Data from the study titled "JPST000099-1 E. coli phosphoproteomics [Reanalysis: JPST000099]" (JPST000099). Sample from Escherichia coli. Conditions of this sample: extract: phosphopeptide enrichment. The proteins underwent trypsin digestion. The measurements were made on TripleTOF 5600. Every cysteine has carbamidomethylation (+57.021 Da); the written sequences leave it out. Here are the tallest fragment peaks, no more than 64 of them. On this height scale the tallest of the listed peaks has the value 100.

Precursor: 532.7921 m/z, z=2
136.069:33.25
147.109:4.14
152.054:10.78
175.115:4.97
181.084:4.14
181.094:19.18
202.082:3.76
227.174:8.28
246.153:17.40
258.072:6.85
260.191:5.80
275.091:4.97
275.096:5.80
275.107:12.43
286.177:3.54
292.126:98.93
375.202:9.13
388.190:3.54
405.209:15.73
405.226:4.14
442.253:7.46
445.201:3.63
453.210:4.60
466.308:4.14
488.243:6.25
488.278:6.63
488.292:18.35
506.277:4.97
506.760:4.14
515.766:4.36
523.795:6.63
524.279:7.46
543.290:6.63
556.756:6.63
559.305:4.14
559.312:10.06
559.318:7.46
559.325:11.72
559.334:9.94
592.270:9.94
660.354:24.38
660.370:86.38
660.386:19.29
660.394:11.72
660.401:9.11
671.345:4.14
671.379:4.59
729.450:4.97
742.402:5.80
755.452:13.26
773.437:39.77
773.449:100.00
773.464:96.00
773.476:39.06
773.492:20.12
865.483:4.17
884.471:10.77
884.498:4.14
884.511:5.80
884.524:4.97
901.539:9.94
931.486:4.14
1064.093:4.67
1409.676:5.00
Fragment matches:
mz,ion
773.45,y7
292.13,b2
660.37,y6
246.15,y2
405.21,b3
755.45,y7-H2O
275.11,b2-NH3
884.47,y8-NH3
375.20,y3
442.25,y8-H2O^2
524.28,precursor-NH3^2
559.32,y5
488.28,y4
523.80,precursor-H2O^2
488.24,b4-H2O
175.12,y1
388.19,b3-NH3
Sequence: YQLTALEAR
Assignment confidence: confident
PTMs: none
Molecular formula: C47H77N13O15
Calculated mass: 1063.5662 Da
Mass error: +3.2 ppm
Bonds covered: 7 of 8
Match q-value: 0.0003
Protein: UPF0502 protein YceH (yceH, Q8X8M9)
Protein positions: 3-11
Protein's organism: Escherichia coli
Residues the ladder does not order: Y1-Q2